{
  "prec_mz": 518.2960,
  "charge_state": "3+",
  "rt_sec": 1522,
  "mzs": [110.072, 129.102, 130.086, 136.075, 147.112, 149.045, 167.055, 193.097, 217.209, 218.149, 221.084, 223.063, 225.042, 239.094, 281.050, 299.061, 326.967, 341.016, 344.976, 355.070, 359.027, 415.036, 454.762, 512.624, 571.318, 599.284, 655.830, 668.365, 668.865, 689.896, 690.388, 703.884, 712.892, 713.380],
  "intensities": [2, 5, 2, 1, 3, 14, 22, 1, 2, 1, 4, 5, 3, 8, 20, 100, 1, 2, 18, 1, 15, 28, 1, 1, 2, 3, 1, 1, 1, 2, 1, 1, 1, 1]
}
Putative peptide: SRVVEHNIRIMAK (confidence 90%)
Error: -0.4 ppm; Intensity explained: 7%; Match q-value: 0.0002; Organism: Mus musculus; Order not shown by the fragments: S1-E5, H6-M11
Interpreted peaks:
  110.072 imm. H
  129.102 y1-H2O
  130.086 y1-NH3
  147.112 y1
  218.149 y2
  512.624 prec-NH3 3+
  571.318 b5
  668.365 b11 2+
  668.865 b11 2+ iso1
  703.884 b12 2+

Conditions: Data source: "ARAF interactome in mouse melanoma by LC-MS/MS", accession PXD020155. Taxonomy: Mus musculus. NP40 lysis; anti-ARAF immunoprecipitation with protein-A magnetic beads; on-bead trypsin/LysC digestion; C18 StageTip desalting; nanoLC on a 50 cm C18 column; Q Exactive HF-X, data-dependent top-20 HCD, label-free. Conditions of this sample: strain: NRAS-mutated mouse melanoma cells; material: cultured melanoma cells; medium: HAM F-12 with 10% fetal bovine serum; extract: anti-ARAF immunoprecipitation, on-bead tryptic digest. The digesting enzyme was trypsin. Instrument: Q Exactive HF-X, HCD.